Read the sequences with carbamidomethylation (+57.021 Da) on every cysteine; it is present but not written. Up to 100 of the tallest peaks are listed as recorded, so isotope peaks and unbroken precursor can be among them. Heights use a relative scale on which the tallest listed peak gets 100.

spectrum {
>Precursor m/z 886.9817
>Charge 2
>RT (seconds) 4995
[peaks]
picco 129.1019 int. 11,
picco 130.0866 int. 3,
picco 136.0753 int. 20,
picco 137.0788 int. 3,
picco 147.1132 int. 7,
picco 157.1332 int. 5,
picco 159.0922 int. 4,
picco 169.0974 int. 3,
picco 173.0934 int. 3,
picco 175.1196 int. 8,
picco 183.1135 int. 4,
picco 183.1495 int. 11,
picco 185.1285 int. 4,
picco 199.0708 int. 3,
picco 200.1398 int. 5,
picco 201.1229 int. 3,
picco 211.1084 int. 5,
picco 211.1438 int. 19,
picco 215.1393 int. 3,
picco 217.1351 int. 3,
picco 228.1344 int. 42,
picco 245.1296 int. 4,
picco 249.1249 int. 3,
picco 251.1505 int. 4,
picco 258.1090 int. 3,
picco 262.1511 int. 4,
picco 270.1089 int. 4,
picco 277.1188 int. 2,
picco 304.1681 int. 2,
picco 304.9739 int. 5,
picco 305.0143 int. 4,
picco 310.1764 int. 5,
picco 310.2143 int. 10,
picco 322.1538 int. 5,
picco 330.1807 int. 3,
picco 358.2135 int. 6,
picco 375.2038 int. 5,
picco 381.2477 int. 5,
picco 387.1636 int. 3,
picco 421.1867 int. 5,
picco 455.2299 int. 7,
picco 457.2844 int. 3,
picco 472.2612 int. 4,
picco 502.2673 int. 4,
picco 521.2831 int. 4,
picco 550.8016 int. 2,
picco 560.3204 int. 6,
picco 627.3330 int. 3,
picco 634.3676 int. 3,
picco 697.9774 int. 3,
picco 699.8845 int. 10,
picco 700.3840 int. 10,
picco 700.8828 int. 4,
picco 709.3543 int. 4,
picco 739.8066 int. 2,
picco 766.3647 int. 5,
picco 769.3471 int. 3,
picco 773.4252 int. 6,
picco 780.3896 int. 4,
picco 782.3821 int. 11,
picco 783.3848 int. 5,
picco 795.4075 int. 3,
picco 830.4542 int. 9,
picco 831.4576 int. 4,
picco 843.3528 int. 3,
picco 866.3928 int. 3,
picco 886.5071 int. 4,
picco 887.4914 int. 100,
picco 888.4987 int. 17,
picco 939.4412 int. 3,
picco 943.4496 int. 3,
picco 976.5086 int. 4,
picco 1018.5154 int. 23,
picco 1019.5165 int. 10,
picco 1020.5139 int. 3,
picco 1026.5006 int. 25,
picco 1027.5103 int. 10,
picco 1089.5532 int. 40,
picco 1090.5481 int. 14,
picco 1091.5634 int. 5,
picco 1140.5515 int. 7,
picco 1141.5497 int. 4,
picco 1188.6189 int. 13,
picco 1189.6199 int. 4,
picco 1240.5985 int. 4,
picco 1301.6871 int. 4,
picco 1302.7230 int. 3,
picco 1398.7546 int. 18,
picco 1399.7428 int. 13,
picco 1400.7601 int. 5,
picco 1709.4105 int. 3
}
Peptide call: LNFPLVAGMGGGVHIYK - 0.99
Elemental formula: C83H129N21O20S; Calculated mass: 1771.9443 Da; Error: +2.5 ppm; Intensity explained: 50%; Bonds covered: 11 of 16; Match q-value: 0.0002; Measured neutral mass: 1771.949 Da; Order not shown by the fragments: L1-N2, G8-M9, G11-V13, H14-I15
Fragment matches:
ion	m/z
y(1)-H2O	129.1019
y(1)-NH3	130.0866
Imm-Y	136.0753
Imm-Y M+1	137.0788
y(1)	147.1132
int PL-CO	183.1495
a(2)	200.1398
b(2)-NH3	211.1084
int PL	211.1438
int FP-CO	217.1351
b(2)	228.1344
int FP	245.1296
int HI	251.1505
y(2)	310.1764
int PLV	310.2143
int FPL	358.2135
b(3)	375.2038
int PLVA	381.2477
b(4)-NH3	455.2299
int FPLV	457.2844
b(4)	472.2612
y(4)	560.3204
y(14)++	699.8845
y(14)++ M+1	700.3840
y(14)++ M+2	700.8828
y(7)	773.4252
y(8)	830.4542
y(8) M+1	831.4576
y(10)	1018.5154
y(10) M+1	1019.5165
y(10) M+2	1020.5139
y(11)	1089.5532
y(11) M+1	1090.5481
y(12)	1188.6189
y(12) M+1	1189.6199
y(14)	1398.7546

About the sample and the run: The peptides come from proteins digested with trypsin. Mass spectrometer: Q Exactive HF-X. Fragmentation method: HCD.